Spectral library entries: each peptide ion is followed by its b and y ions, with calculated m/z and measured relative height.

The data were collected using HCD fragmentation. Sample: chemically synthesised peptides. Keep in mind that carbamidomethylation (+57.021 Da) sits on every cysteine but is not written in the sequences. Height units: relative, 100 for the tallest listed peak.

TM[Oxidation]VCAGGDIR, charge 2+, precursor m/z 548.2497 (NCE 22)
-----
(175.12, 4) [y1]
(249.09, 90) [b2]
(288.20, 43) [y2]
(348.16, 34) [b3]
(403.23, 1) [y3]
(424.21, 7) [y8 2+]
(460.25, 4) [y4]
(497.73, 14) [y9 2+]
(508.19, 12) [b4]
(517.27, 32) [y5]
(579.23, 12) [b5]
(588.31, 29) [y6]
(636.25, 2) [b6]
(748.34, 63) [y7]
(808.30, 16) [b8]
(847.41, 100) [y8]
(921.38, 2) [b9]
-----

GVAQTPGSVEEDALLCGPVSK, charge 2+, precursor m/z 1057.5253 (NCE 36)
-----
(147.11, 11) [y1]
(157.10, 62) [b2]
(228.13, 26) [b3]
(234.14, 49) [y2]
(356.19, 9) [b4]
(430.27, 46) [y4]
(457.24, 14) [b5]
(487.29, 78) [y5]
(647.32, 100) [y6]
(760.40, 67) [y7]
(829.41, 10) [y16 2+]
(873.49, 27) [y8]
(944.52, 36) [y9]
(1059.55, 23) [y10]
(1188.59, 17) [y11]
(1317.64, 23) [y12]
(1416.70, 10) [y13]
(1560.76, 9) [y15]
(1657.81, 26) [y16]
-----

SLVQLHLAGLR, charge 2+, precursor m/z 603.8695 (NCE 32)
-----
(175.12, 12) [y1]
(201.12, 69) [b2]
(288.20, 2) [y2]
(300.19, 23) [b3]
(333.71, 14) [y6 2+]
(345.22, 12) [y3]
(390.25, 9) [y7 2+]
(416.26, 31) [y4]
(428.25, 14) [b4]
(454.28, 15) [y8 2+]
(503.81, 53) [y9 2+]
(529.35, 43) [y5]
(541.33, 7) [b5]
(560.35, 7) [y10 2+]
(666.40, 100) [y6]
(678.39, 9) [b6]
(779.49, 65) [y7]
(791.48, 6) [b7]
(862.51, 3) [b8]
(907.55, 62) [y8]
(919.54, 2) [b9]
(1006.62, 28) [y9]
-----